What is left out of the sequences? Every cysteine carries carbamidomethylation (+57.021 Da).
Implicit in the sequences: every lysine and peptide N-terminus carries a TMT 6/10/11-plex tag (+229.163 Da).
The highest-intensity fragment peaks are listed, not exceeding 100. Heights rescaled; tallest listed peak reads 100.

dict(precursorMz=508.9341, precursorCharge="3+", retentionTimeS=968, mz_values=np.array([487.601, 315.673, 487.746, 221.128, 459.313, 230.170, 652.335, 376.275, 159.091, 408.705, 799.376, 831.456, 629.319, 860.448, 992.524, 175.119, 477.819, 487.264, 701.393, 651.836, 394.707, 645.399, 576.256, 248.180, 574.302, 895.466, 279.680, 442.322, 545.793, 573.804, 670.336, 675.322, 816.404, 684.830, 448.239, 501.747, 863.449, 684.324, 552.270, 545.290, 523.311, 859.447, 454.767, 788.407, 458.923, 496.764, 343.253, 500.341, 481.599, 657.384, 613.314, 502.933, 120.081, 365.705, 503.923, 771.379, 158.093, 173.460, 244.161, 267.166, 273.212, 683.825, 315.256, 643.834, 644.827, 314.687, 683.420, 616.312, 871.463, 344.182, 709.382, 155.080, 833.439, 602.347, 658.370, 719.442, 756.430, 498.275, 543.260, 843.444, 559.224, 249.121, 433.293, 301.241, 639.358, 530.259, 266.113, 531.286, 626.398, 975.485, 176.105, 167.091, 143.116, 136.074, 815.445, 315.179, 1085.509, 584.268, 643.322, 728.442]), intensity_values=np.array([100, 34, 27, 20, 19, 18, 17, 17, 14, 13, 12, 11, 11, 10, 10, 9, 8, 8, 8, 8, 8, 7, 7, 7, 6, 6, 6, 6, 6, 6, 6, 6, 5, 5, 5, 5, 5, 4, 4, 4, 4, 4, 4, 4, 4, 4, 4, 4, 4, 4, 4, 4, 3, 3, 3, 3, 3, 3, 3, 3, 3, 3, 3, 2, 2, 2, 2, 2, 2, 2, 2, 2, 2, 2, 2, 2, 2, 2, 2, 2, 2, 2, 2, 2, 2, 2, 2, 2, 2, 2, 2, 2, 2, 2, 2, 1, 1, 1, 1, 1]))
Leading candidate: REDGEWM[+15.9949]K
Conf.: 0.99
Error: -0.2 ppm; Explained intensity: 45%; Bonds covered: 5 of 7; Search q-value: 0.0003; Protein: Succinate dehydrogenase [ubiquinone] flavoprotein subunit 1, mitochondrial (SDH1-1, O82663); Measured neutral mass: 1523.780 Da
Peak identities: 159.091 (Imm-W), 230.170 (intact tag), 315.673 (b3^2), 344.182 (b4^2), 376.275 (y1), 408.705 (b5^2), 448.239 (y5^2), 459.313 (y2-64), 487.601 (precursor-64^3), 501.747 (b6^2), 502.933 (precursor-18^3), 523.311 (y2), 602.347 (a3), 613.314 (b3-17), 670.336 (b4-17), 709.382 (y3), 788.407 (a5), 799.376 (b5-17), 816.404 (b5), 831.456 (y5-64), 895.466 (y5)

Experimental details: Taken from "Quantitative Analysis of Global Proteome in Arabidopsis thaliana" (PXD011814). The sample under study is from Arabidopsis thaliana. Sample conditions: material: seedling. Peptides were generated by digestion with trypsin. Measured on Q Exactive (HCD).